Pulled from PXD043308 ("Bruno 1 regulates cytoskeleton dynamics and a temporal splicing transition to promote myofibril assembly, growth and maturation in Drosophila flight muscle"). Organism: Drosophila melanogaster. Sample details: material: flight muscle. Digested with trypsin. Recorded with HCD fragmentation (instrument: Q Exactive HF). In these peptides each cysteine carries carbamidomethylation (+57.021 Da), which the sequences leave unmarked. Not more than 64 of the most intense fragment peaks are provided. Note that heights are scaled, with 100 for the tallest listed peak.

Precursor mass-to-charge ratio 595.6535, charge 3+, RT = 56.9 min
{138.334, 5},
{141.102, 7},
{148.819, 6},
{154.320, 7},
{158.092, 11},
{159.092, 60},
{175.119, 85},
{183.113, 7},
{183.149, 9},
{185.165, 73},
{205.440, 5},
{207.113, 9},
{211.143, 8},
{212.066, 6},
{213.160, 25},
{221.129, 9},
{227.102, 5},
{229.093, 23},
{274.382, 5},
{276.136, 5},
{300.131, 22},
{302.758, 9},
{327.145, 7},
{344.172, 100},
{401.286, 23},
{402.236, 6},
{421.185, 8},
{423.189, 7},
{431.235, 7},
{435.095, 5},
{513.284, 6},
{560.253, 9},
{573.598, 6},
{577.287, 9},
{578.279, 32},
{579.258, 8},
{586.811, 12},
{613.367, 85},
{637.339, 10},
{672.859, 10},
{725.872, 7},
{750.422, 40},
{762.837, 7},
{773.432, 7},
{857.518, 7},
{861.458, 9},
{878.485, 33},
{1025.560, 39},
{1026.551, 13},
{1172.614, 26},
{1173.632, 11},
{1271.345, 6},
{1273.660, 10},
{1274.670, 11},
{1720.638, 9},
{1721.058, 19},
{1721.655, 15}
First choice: LVNNATFFQHPDLIR - secure, 99%
Mods: none
Formula: C82H125N23O22
Theoretical neutral mass: 1783.9370 Da
Error: +1.0 ppm
Intensity explained: 58%
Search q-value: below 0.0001
Protein match: Ryanodine receptor (RyR, Q24498)
Protein's organism: Drosophila melanogaster
Neutral mass: 1783.939 Da
Fragment assignments:
- 175.119: y1
- 401.286: y3
- 613.367: y5
- 750.422: y6
- 878.485: y7
- 1025.560: y8
- 513.284: y8(2+)
- 1172.614: y9
- 586.811: y9(2+)
- 1273.660: y10
- 637.339: y10(2+)
- 672.859: y11(2+)
- 213.160: b2
- 158.092: y1-NH3
- 861.458: y7-NH3
- 431.235: y7-NH3(2+)
- 578.279: b10-NH3(2+)
- 185.165: a2
- 229.093: NN internal
- 276.136: FQ internal
- 300.131: NNA internal
- 1274.670: y10 M+1